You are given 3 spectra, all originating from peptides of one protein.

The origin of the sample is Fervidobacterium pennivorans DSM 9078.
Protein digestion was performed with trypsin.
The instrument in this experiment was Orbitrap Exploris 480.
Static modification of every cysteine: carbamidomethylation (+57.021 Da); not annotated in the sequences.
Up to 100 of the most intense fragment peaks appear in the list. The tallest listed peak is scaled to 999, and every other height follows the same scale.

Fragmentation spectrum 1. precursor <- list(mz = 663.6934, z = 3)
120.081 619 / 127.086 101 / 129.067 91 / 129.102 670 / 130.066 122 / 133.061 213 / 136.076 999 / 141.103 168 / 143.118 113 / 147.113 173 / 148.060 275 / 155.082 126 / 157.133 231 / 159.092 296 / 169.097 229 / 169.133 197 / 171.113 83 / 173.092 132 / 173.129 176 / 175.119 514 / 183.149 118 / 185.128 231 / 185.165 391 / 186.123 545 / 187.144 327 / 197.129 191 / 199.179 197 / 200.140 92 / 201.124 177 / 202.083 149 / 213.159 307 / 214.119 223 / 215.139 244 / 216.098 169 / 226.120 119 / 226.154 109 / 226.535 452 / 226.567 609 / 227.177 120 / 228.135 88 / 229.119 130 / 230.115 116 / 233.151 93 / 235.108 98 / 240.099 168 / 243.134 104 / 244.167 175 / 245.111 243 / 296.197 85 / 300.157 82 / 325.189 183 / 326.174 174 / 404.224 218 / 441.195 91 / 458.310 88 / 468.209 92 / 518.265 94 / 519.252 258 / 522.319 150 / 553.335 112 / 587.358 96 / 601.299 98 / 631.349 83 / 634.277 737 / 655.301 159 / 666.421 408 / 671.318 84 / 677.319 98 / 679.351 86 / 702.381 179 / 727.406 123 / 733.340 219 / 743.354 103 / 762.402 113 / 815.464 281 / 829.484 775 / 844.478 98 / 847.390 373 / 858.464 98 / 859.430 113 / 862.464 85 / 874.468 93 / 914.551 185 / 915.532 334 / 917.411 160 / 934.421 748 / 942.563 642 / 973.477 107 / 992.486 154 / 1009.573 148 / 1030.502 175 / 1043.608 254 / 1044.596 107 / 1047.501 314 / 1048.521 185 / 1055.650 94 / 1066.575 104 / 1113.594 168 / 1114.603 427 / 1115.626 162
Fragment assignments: {"175.119": "y(1)", "404.224": "y(3)", "519.252": "y(4)", "634.277": "y(5)", "733.340": "y(6)", "847.390": "y(7)", "934.421": "y(8)", "1047.501": "y(9)", "226.154": "b(2)", "553.335": "b(5)", "666.421": "b(6)", "829.484": "b(7)", "942.563": "b(8)", "1055.650": "b(9)", "727.406": "b(13)-NH3²⁺", "136.076": "Imm-Y"}
Candidate: KPDLVLYILSNVDDQTR [99%]

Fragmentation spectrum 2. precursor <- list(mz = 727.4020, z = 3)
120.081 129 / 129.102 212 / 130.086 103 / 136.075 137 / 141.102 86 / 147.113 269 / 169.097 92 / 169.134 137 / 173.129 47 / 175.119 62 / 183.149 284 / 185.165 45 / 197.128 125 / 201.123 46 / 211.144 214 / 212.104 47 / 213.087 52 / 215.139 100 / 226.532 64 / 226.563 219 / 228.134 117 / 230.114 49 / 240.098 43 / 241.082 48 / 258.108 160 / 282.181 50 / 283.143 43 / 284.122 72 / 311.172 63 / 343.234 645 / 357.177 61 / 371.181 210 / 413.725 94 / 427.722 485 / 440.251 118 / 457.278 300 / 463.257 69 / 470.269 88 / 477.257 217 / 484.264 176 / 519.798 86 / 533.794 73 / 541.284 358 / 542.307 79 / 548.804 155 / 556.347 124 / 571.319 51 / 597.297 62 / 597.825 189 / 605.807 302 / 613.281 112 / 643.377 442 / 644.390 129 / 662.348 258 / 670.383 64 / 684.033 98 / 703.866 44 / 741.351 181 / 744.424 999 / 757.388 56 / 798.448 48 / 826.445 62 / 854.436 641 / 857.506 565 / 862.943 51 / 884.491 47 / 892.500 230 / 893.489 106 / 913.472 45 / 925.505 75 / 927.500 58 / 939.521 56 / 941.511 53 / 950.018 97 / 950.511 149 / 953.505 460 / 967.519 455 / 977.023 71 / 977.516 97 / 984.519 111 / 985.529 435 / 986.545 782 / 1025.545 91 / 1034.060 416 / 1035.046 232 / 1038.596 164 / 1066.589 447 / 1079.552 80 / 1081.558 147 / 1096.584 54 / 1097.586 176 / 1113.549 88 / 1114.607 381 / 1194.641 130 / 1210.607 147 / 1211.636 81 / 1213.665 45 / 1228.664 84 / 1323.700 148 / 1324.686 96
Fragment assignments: {"147.113": "y(1)", "343.234": "y(3)", "457.278": "y(4)", "556.347": "y(5)", "643.377": "y(6)", "744.424": "y(7)", "857.506": "y(8)", "986.545": "y(9)", "1114.607": "y(10)", "892.500": "y(16)²⁺", "950.018": "y(17)²⁺", "985.529": "y(18)²⁺", "1034.060": "y(19)²⁺", "211.144": "b(2)", "282.181": "b(3)", "854.436": "b(8)", "427.722": "b(8)²⁺", "967.519": "b(9)", "484.264": "b(9)²⁺", "1066.589": "b(10)", "533.794": "b(10)²⁺", "1194.641": "b(11)", "597.825": "b(11)²⁺", "1323.700": "b(12)", "662.348": "b(12)²⁺", "129.102": "y(1)-H2O", "130.086": "y(1)-NH3", "440.251": "y(4)-NH3", "1097.586": "y(10)-NH3", "548.804": "y(10)-H2O²⁺", "977.023": "y(18)-NH3²⁺", "1025.545": "y(19)-NH3²⁺", "183.149": "a(2)", "826.445": "a(8)", "939.521": "a(9)", "1038.596": "a(10)", "141.102": "int(PA-CO)", "169.097": "int(PA)", "169.134": "int(PV-CO)", "197.128": "int(PV)", "212.104": "int(NP)", "215.139": "int(LT)", "228.134": "int(VQ)", "230.114": "int(QE-CO)", "240.098": "int(QE-H2O)", "258.108": "int(QE)", "284.122": "int(PAD)", "311.172": "int(VNP)", "357.177": "int(VQE)", "470.269": "int(RAEL)", "950.511": "y(17)²⁺ M+1", "977.516": "y(18)-NH3²⁺ M+1"}
Candidate: LPADTRAELVQELTSVNPVK [99%]

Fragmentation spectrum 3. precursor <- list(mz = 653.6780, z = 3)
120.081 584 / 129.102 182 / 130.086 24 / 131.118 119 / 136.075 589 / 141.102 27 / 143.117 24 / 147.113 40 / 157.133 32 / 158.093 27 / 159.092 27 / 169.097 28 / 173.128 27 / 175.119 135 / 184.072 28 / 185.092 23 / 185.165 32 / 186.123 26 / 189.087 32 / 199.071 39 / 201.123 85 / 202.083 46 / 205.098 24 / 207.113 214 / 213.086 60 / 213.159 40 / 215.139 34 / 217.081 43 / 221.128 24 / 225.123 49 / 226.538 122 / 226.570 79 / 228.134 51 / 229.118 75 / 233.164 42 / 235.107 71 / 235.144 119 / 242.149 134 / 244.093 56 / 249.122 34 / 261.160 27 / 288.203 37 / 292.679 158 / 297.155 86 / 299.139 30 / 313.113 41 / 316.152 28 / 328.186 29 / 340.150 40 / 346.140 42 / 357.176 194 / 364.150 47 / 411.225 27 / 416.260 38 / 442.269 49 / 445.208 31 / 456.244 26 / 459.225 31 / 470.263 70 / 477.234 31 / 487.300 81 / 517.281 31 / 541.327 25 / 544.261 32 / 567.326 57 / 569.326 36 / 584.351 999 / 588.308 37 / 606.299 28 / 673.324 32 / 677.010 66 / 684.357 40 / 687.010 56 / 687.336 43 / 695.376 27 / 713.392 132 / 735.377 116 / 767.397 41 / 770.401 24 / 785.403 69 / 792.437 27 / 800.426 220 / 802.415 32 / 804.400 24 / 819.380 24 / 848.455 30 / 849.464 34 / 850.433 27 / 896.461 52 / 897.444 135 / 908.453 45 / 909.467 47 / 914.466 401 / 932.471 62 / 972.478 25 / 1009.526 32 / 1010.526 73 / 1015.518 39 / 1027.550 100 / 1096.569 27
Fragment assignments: {"175.119": "y(1)", "288.203": "y(2)", "416.260": "y(3)", "487.300": "y(4)", "584.351": "y(5)", "292.679": "y(5)²⁺", "713.392": "y(6)", "800.426": "y(7)", "914.466": "y(8)", "1027.550": "y(9)", "242.149": "b(2)", "357.176": "b(3)", "470.263": "b(4)", "569.326": "b(5)", "684.357": "b(6)", "785.403": "b(7)", "932.471": "b(8)", "158.093": "y(1)-NH3", "567.326": "y(5)-NH3", "695.376": "y(6)-H2O", "896.461": "y(8)-H2O", "897.444": "y(8)-NH3", "1010.526": "y(9)-NH3", "687.336": "y(12)-NH3²⁺", "850.433": "y(15)-H2O²⁺", "225.123": "b(2)-NH3", "340.150": "b(3)-NH3", "767.397": "b(7)-H2O", "442.269": "a(4)", "141.102": "int(PA-CO)", "169.097": "int(PA)", "184.072": "int(NS-H2O)", "185.165": "int(IV-CO)", "189.087": "int(DT-CO)", "199.071": "int(DT-H2O)", "201.123": "int(DI-CO)", "202.083": "int(NS)", "213.159": "int(IV)", "217.081": "int(DT)", "221.128": "int(TF-CO)", "228.134": "int(LN)", "229.118": "int(DI)", "233.164": "int(FL-CO)", "244.093": "int(QD)", "249.122": "int(TF)", "261.160": "int(FL)", "297.155": "int(PAQ)", "316.152": "int(VDT)", "328.186": "int(DIV)", "346.140": "int(DTF-H2O)", "364.150": "int(DTF)", "456.244": "int(QDIV)", "477.234": "int(DTFL)", "120.081": "Imm-F"}
Candidate: LQDIVDTFLNSEPAQLR [99%]

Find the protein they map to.
Magnesium transporter MgtE intracellular domain-containing protein (Ferpe_0030, H9U9J9).

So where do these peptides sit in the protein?
LQDIVDTFLNSEPAQLR (146-162), LPADTRAELVQELTSVNPVK (182-201), KPDLVLYILSNVDDQTR (272-288).

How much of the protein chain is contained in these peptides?
In residues: 54 of 313, or 17%.